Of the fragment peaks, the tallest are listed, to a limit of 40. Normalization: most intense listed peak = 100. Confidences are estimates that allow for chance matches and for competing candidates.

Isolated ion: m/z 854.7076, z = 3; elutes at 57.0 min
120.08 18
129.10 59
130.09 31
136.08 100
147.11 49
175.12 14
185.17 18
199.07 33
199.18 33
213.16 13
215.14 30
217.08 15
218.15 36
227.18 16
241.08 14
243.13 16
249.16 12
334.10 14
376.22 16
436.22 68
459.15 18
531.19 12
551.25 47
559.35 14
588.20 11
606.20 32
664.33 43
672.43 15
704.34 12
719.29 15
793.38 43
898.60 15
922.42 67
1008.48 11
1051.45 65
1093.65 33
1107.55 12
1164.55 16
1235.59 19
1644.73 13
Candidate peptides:
1. EDYSEIIGSM(+15.99)GEALEEELDSMAK [0.90]
PTMs: oxidation on M10 | Elemental formula: C106H168N24O45S2 | Protein: Programmed cell death protein 2 (PDCD2, Q16342) | Position in protein: 210-232 | Protein's organism: Homo sapiens | Precursor neutral mass: 2561.101 Da
Ion assignments:
129.10: y(1)-H2O
130.09: y(1)-NH3
136.08: imm(Y)
147.11: y(1)
199.18: internal-II-CO
215.14: internal-EI-CO
217.08: a(2)
218.15: y(2)
227.18: internal-II
243.13: internal-EI
334.10: internal-M(+15.99)GE
436.22: y(4)
551.25: y(5)
606.20: b(5)-H2O
664.33: y(6)
719.29: b(6)-H2O
793.38: y(7)
922.42: y(8)
1051.45: y(9)
1164.55: y(10)
1235.59: y(11)

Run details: Species: Homo sapiens. Proteolysis was carried out with trypsin. Fragmentation was carried out by HCD.